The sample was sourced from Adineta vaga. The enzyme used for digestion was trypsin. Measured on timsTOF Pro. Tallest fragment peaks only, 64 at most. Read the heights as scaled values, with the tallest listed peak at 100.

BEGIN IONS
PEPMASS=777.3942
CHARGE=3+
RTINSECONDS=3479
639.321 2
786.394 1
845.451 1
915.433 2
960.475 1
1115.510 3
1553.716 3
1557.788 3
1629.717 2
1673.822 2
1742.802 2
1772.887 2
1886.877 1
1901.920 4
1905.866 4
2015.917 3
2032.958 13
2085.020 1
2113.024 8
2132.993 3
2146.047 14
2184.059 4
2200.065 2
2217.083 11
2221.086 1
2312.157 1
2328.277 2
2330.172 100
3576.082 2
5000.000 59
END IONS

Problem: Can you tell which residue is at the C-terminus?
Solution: Lysine, symbol K.

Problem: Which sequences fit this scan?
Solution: IAIMEVDLERAEDRAEAAEAK - very high, 99%

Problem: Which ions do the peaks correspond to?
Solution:
845.451 y8
960.475 y9
1673.822 y15
1772.887 y16
1901.920 y17
2032.958 y18
2085.020 a19
2113.024 b19
2146.047 y19
2184.059 b20
2200.065 y20-NH3
2217.083 y20
2330.172 parent

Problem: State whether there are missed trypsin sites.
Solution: Count: 2. Location: after R10 and R14.

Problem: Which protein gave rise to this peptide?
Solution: Tropomyosin (XAT740_LOCUS11219, A0A814E327, Adineta ricciae), residues 280 to 300 (not unique: other genes encoding it, 9).